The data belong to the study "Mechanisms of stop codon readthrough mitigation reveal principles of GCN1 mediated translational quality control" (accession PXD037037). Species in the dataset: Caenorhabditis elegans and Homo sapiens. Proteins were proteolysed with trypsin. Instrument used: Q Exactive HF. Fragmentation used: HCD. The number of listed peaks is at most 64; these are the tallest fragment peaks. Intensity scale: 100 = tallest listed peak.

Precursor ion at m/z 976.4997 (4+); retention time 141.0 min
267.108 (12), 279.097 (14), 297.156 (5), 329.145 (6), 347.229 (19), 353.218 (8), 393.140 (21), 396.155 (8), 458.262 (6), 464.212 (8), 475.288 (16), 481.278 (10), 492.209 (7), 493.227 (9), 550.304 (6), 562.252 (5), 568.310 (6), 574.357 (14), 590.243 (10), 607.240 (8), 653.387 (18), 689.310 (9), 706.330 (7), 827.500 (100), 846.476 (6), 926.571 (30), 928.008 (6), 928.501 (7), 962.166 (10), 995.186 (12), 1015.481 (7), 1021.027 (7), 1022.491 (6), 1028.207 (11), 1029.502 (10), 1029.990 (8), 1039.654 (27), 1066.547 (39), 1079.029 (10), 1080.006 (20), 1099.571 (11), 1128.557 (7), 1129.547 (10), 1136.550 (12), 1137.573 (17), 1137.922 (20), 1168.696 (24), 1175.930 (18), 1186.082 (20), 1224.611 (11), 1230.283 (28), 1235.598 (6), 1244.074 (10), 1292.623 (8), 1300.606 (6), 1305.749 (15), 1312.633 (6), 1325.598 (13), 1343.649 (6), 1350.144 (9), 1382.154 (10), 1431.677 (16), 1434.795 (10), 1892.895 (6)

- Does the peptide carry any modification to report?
  No modifications to list.

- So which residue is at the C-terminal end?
  Lysine [K].

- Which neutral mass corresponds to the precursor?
  Multiplying (m/z − 1.00728) by 4 gives a neutral mass of 3901.970 Da.

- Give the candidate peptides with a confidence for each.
  TLYDNVDVVTIRENTEGEYSGIEHEIVPGVVQSIK [0.99]

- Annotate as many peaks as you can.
  267.108 -> EH internal | 279.097 -> YD internal | 329.145 -> DNV internal | 347.229 -> y3 | 353.218 -> VPGV internal | 393.140 -> YDN internal | 458.262 -> y4-NH3 | 475.288 -> y4 | 481.278 -> PGVVQ internal | 492.209 -> YDNV internal | 493.227 -> b4 | 568.310 -> PGVVQS internal | 574.357 -> y5 | 590.243 -> b5-NH3 | 653.387 -> y12^2 | 689.310 -> b6-NH3 | 827.500 -> y8 | 846.476 -> y16^2 | 926.571 -> y9 | 928.008 -> y17^2 | 962.166 -> y26^3 | 995.186 -> y27^3 | 1021.027 -> y19^2 | 1028.207 -> y28^3 | 1039.654 -> y10 | 1066.547 -> y29^3 | 1099.571 -> y30^3 | 1137.573 -> y31^3 | 1168.696 -> y11 | 1175.930 -> y32^3 | 1230.283 -> y33^3 | 1305.749 -> y12 | 1434.795 -> y13

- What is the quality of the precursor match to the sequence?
  Calculated m/z 976.4969 implies an error of +2.9 ppm.

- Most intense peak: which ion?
  The peak at m/z 827.500 belongs to y8, i.e. the last 8 residues (PGVVQSIK), charge 1+.